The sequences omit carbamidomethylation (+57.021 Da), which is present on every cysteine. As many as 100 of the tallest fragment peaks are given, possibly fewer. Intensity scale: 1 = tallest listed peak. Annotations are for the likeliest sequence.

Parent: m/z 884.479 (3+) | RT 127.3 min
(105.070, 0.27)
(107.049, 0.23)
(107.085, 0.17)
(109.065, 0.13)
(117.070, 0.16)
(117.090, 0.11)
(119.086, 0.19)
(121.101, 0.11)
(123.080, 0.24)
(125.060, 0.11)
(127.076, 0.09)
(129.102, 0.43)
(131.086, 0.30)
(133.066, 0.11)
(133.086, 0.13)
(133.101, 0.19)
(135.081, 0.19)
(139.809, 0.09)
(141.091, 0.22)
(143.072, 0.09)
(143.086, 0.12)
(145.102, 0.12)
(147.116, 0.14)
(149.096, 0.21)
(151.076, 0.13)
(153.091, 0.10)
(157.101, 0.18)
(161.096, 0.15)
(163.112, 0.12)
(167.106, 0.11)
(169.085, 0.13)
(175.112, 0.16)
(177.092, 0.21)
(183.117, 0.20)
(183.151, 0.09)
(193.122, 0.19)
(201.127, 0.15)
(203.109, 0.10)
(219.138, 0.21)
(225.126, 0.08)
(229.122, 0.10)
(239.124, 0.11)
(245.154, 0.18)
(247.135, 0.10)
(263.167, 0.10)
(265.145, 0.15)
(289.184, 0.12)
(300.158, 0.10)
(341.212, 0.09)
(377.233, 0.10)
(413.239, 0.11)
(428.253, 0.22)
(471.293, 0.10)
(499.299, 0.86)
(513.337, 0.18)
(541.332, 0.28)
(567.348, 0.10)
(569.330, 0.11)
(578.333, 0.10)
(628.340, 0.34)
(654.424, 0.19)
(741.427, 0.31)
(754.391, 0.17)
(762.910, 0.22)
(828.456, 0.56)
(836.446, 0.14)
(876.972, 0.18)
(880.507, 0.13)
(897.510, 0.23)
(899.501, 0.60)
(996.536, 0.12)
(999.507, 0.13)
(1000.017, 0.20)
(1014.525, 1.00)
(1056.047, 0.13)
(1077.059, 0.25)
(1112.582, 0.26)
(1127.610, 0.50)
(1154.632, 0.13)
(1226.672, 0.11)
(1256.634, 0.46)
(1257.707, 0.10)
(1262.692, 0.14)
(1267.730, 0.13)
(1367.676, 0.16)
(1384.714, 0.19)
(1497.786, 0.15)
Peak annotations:
* 1014.525 = y10
* 499.299 = y5
* 899.501 = y9
* 828.456 = y8
* 1127.610 = y11
* 1256.634 = y12
* 628.340 = y6
* 741.427 = y7
* 541.332 = b5
* 1112.582 = y20(2+)
* 1077.059 = b19(2+)
* 897.510 = b8
* 428.253 = b4
* 762.910 = b13(2+)
* 1000.017 = y18(2+) iso1
* 654.424 = b6
* 1384.714 = y13
* 513.337 = a5
* 876.972 = b15(2+)
* 754.391 = b13-NH3(2+)
* 1367.676 = y13-NH3
* 1497.786 = y14
* 1056.047 = y19(2+)
* 999.507 = y18(2+)
* 1267.730 = b11
* 1154.632 = b10
* 1226.672 = y22(2+)
* 413.239 = int(AEVI)
* 300.158 = int(AEV)
Best match: KAEVILNEKELQEIDASLEPLGGR
Assignment confidence: 99%
Modifications: none
Monoisotopic mass: 2650.4178 Da
Share of listed intensity explained: 49%
Bond coverage: 15 of 23
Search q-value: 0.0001
Protein: Mitochondrial escape protein 2 (YME2, P32843)
Observed mass: 2650.415 Da
Residues the ladder does not order: K1-A2, E3-V4, N7-E8, K9-E10, P20-R24

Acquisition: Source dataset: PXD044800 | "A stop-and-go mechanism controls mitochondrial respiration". Organism(s): Saccharomyces cerevisiae. Conditions of this sample: material: mitochondria. Proteolytic enzyme: trypsin. The instrument in this experiment was Orbitrap Exploris 480.